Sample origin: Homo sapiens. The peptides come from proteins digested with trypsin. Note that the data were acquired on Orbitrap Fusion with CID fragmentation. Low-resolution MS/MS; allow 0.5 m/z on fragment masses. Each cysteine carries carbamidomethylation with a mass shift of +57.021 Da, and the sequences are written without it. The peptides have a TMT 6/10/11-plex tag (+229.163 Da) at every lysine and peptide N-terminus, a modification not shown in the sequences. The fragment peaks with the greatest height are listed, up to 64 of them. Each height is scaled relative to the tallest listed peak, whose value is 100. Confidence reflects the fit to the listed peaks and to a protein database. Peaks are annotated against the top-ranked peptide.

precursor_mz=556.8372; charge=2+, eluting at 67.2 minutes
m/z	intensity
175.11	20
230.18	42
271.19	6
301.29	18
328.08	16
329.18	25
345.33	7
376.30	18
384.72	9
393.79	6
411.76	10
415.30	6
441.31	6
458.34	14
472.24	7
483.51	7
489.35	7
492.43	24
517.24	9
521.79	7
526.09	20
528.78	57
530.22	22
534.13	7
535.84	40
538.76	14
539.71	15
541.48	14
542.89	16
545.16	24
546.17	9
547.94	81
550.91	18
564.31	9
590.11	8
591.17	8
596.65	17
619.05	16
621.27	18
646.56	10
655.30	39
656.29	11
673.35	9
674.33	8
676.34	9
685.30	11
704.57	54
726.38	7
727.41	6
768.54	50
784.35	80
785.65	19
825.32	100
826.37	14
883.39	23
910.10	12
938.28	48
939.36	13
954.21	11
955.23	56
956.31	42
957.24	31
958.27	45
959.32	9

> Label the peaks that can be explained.
175.11 y(1)+ +R; 345.33 y(3)+ +GI; 458.34 y(4)+ +L; 621.27 y(5)+ +Y; 784.35 y(6)+ +Y; 329.18 b(1)+ +V; 492.43 b(2)+ +Y; 655.30 b(3)+ +Y; 768.54 b(4)+ +L; 825.32 b(5)+ +G; 938.28 b(6)+ +I; 271.19 y(2)-NH3+; 328.08 y(3)-NH3+; 441.31 y(4)-NH3+; 301.29 a(1)+; 547.94 p-H2O++; 656.29 b(3)+ 13C; 826.37 b(5)+ 13C; 939.36 b(6)+ 13C

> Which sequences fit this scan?
VYYLGIR, probability 0.99

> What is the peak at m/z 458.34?
The m/z 458.34 peak is y(4)+, meaning the last 4 residues (LGIR), charge 1+.

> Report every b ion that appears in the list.
b1, b2, b3, b4, b5 and b6.